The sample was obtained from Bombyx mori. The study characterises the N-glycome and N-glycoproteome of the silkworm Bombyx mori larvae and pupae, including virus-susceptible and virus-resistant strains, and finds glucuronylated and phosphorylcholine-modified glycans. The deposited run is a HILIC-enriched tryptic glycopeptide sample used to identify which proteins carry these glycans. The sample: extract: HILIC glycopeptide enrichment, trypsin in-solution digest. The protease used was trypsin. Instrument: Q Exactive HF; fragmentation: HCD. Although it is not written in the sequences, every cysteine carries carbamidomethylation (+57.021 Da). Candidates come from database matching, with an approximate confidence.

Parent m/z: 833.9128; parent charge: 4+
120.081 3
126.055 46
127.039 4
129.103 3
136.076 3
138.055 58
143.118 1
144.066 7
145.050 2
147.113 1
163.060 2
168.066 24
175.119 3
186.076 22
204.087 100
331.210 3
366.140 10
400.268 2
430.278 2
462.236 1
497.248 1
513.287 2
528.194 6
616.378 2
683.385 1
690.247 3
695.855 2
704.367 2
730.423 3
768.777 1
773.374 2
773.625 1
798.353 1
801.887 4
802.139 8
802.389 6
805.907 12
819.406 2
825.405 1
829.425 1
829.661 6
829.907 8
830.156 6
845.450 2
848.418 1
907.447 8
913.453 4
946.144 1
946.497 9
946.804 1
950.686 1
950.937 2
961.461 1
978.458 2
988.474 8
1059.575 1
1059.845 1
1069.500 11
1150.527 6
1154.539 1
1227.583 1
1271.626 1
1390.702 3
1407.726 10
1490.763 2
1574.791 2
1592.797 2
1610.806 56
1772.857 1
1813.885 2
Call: RPQDNLRPEGEFQQPEQEEWRPADRPK
Confidence in the match: very likely
PTMs: none; Calculated mass: 3331.6082 Da; Mass error: +4.2 ppm; Explained intensity: 8%; Cleavages seen: 7 of 26; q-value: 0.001; Precursor neutral mass: 3331.622 Da; Residues the ladder does not order: R1-D4, N5-Q14, P15-E16, Q17-E19, W20-R21, P22-D24, R25-P26
Ion assignments:
120.081 → F immonium
129.103 → y1-H2O+
147.113 → y1+
400.268 → y3+
497.248 → b4+
513.287 → y8++
683.385 → y6+
819.406 → y13++
829.661 → p-NH3++++
829.907 → p-NH3++++ iso1
830.156 → p-NH3++++ iso2
848.418 → b14++
961.461 → b16++
978.458 → b24+++
1154.539 → b19++